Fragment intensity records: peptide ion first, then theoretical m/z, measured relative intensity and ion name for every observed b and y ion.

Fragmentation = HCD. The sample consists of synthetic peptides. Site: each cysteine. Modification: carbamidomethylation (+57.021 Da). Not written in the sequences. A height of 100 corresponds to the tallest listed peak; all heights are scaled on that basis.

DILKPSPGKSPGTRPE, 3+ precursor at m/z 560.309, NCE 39
148.060	5	y1
229.118	34	b2
245.113	12	y2
284.179	4	b5++
328.672	40	y6++
342.202	5	b3
372.188	3	y7++
401.214	2	y3
436.235	3	y8++
464.746	2	y9++
502.262	8	y4
512.295	2	b10++
513.272	31	y10++
556.788	10	y11++
559.283	40	y5
567.350	2	b5
605.315	12	y12++
654.382	4	b6
656.336	100	y6
669.362	7	y13++
725.904	1	y14++
743.368	45	y7
808.456	2	b8
871.463	3	y8
928.485	7	y9
936.551	1	b9
1025.537	9	y10
1112.569	2	y11
1209.622	4	y12

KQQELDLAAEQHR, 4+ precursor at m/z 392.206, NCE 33
156.593	1	y2++
175.119	100	y1
220.622	2	y3++
257.161	15	b2
257.635	4	b4++
285.143	9	y4++
312.178	29	y2
320.662	55	y5++
356.180	57	y6++
385.219	25	b3
412.722	13	y7++
440.236	44	y3
470.236	11	y8++
514.262	55	b4
569.279	51	y4
627.346	4	b5
640.316	68	y5
711.353	59	y6
742.373	13	b6
939.464	2	y8

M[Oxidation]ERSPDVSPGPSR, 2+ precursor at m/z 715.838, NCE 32
175.119	10	y1
433.186	6	b3
513.278	16	y5
520.218	3	b4
577.799	22	y11++
600.310	12	y6
642.321	6	y12++
699.378	100	y7
732.298	50	b6
831.367	3	b7
911.458	27	y9
918.399	16	b8
998.490	21	y10
1072.473	6	b10
1256.558	3	b12

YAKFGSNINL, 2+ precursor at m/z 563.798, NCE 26
132.102	21	y1
235.108	41	b2
246.145	100	y2
359.229	7	y3
363.203	11	b3
384.687	15	b7++
441.229	20	b8++
473.272	2	y4
482.267	1	y9++
498.251	39	b9++
510.271	15	b4
560.304	2	y5
567.293	8	b5
617.325	2	y6
654.325	9	b6
764.394	9	y7
768.367	80	b7
881.452	95	b8
892.489	44	y8
963.526	12	y9
995.495	24	b9

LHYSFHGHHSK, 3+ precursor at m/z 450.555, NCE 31
147.113	20	y1
234.145	34	y2
251.150	100	b2
283.146	6	y5++
351.675	22	y6++
371.204	32	y3
393.190	3	b6++
414.214	17	b3
425.209	13	y7++
468.725	22	y8++
501.246	5	b4
508.263	10	y4
550.257	55	y9++
558.760	1	b9++
565.284	48	y5
602.276	4	b10++
618.786	18	y10++
648.314	4	b5
702.343	21	y6
785.373	2	b6
842.394	2	b7
849.411	7	y7
936.443	14	y8
979.453	3	b8
1099.507	3	y9

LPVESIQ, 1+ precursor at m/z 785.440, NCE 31
147.076	36	y1
211.144	47	b2
260.160	26	y2
310.213	27	b3
439.255	89	b4
526.287	100	b5
639.371	26	b6
672.356	34	y6

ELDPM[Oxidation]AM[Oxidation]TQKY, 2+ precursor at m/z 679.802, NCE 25
182.081	4	y1
243.134	7	b2
310.176	16	y2
358.161	6	b3
438.235	2	y3
452.699	2	y7++
501.225	100	y8++
539.282	8	y4
558.739	17	y9++
615.281	1	y10++
673.286	1	b6
686.318	7	y5
757.355	13	y6
904.390	4	y7
1001.443	37	y8
1049.428	2	b9
1116.470	14	y9

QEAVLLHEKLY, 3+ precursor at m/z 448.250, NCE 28
182.081	40	y1
258.108	3	b2
295.165	8	y2
345.184	42	y5++
401.727	23	y6++
423.260	8	y3
428.214	2	b4
458.269	100	y7++
507.803	35	y8++
543.321	62	y9++
552.303	15	y4
581.335	12	b10++
607.843	8	y10++
689.362	43	y5
802.446	15	y6
915.530	12	y7

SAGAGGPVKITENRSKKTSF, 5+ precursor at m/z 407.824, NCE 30
159.076	25	b2
166.086	49	y1
216.098	9	b3
253.118	13	y2
287.135	4	b4
354.166	3	y3
401.178	3	b6
480.272	6	y12+++
482.261	7	y4
484.270	22	y8++
513.295	7	y13+++
545.646	28	y14+++
548.791	5	y9++
564.653	24	y15+++
583.660	100	y16+++
599.315	31	y10++
607.339	11	y17+++
626.346	16	y18+++
655.857	41	y11++
719.904	40	y12++
769.438	13	y13++
1197.622	3	y10